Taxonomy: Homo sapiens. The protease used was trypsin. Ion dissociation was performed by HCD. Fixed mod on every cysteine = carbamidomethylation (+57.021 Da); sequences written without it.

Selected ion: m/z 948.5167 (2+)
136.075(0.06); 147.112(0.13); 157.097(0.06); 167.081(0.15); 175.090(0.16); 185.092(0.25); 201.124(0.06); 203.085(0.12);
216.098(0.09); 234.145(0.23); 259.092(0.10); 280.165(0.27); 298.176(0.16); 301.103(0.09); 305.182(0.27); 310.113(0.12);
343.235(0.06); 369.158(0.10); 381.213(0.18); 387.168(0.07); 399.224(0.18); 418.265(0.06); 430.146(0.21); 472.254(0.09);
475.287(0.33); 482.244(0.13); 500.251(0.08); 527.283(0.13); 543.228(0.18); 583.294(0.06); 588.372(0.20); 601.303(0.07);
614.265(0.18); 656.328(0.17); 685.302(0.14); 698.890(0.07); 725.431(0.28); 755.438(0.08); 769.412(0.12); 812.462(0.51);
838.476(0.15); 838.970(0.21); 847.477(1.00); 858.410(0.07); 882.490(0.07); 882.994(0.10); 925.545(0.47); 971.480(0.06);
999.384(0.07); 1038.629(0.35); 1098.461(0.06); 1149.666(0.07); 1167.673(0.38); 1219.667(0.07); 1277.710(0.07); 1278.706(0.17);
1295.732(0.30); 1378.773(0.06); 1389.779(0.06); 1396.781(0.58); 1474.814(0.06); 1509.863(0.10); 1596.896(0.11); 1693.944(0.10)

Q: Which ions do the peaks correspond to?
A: y16²⁺ 847.48; y13 1396.78; y8 812.46; y9 925.55; y11 1167.67; y10 1038.63; y5 475.29; y12 1295.73; y7 725.43; y3 305.18; internal PSL-H2O 280.17; internal PS 185.09; y2 234.15; y16-NH3²⁺ 838.97; y6 588.37; internal PSLT 399.22; internal PSLTQE 656.33; y12-NH3 1278.71; internal PSL 298.18; a2 175.09; internal PS-H2O 167.08; y16-H2O²⁺ 838.48; b5-H2O 482.24; internal PSLTQ 527.28; y1 147.11; b2 203.09; y15 1596.90; y16 1693.94; b4-H2O 369.16; y14 1509.86; y17²⁺ 882.99; y14²⁺ 755.44; b5 500.25; b6 601.30; b8 858.41; y12-H2O 1277.71; b4 387.17; y13²⁺ 698.89; y11-H2O 1149.67; y4 418.27; b6-H2O 583.29; internal PS-CO 157.10; internal SL 201.12; y13-H2O 1378.77; b9 971.48

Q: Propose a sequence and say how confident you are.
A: MAPSLTQEILSHLGLASK
Match confidence: 0.99

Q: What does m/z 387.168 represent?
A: For m/z 387.168, the assignment is b4: the first 4 residues (MAPS), charge 1+.

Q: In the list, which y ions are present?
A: y1, y2, y3, y4, y5, y6, y7, y8, y9, y10, y11, y12, y13, y14, y15, y16 and y17.